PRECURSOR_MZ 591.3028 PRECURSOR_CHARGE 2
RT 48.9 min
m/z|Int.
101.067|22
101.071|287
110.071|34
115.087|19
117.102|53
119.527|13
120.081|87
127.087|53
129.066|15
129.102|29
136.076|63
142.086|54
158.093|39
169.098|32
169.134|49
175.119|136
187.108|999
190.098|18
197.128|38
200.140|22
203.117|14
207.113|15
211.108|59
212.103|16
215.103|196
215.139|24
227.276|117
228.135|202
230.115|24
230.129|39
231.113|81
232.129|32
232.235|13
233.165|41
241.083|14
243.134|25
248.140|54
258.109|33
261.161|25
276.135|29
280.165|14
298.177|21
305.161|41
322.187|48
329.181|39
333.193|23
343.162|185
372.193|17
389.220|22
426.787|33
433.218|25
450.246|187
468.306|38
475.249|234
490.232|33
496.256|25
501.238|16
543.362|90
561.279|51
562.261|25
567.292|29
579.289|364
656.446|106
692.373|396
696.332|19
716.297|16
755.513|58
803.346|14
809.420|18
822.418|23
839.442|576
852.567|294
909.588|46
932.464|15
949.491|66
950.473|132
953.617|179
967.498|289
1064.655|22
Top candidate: DVQFIEQFR (near certain)
Modified residues: none
Calculated monoisotopic mass: 1180.5877 Da
Share of listed intensity explained: 71%
Backbone bonds with an ion: 7 of 8
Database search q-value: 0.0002
Neutral mass: 1180.591 Da
Order taken from the database: D1-V2
Assigned peaks:
  187.108 a2
  839.442 y6
  692.373 y5
  579.289 y4
  967.498 y7
  101.071 imm Q
  475.249 y7-H2O^2
  228.135 int VQ
  215.103 b2
  450.246 y3
  343.162 b3
  175.119 y1
  950.473 y7-NH3
  120.081 imm F
  949.491 y7-H2O
  248.140 int QF-CO
  561.279 y4-H2O
  322.187 y2
  305.161 y2-NH3
  233.165 int FI-CO
  158.093 y1-NH3
  490.232 b4
  258.109 int EQ
  276.135 int QF
  243.134 int IE
  562.261 y4-NH3
  261.161 int FI
  433.218 y3-NH3
  215.139 int IE-CO
  230.115 int EQ-CO
  822.418 y6-NH3
  389.220 int QFI
  200.140 int VQ-CO

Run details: The digestion used trypsin. Ion dissociation was performed by HCD.